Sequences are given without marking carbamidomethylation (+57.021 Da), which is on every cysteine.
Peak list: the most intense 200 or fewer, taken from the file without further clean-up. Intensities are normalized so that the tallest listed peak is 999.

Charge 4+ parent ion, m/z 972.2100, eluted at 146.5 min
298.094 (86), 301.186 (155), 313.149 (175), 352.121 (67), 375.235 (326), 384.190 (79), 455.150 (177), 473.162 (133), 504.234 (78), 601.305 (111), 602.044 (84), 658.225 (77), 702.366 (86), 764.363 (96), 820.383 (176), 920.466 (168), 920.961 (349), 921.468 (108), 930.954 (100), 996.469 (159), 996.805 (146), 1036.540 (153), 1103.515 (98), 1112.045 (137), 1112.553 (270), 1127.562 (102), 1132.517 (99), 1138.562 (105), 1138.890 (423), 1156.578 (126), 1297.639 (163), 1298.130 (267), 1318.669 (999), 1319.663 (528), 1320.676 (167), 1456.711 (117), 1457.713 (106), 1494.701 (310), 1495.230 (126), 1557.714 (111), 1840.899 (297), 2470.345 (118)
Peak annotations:
375.235 → y3
1036.540 → y9
1318.669 → y12
920.466 → y16^2+
1112.045 → y20^2+
996.469 → y27^3+
473.162 → b6
1132.517 → b12
455.150 → b6-18
313.149 → int(PSQ)
384.190 → int(PSAQ)
920.961 → y16^2+ M+1
921.468 → y16^2+ M+2
996.805 → y27^3+ M+1
1112.553 → y20^2+ M+1
1319.663 → y12 M+1
1320.676 → y12 M+2
Suggested sequence: GGDGGEPSQLPHCPSVSPSAQPWTHPGQSQLFADLSR selected as M+1, 0.50 / GGDGGEPSQLPHCPSVSPSAQ[Deamidated]PWTHPGQSQLFADLSR, 0.10
Measured neutral mass: 3884.811 Da (M+1 peak)

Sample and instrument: Sample species: Homo sapiens. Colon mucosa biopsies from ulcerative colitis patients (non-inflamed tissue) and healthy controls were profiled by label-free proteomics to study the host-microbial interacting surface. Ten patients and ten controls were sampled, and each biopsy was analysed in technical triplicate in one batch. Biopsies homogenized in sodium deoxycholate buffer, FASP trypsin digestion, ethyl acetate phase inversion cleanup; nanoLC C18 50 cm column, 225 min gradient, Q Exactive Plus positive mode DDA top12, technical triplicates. Experimental condition: material: colon mucosa biopsy (sigmoid); clinical group: healthy control; method: nanoLC C18, Q Exactive Plus, positive DDA, label-free. Digestion enzyme: trypsin. How were the ions fragmented? By HCD.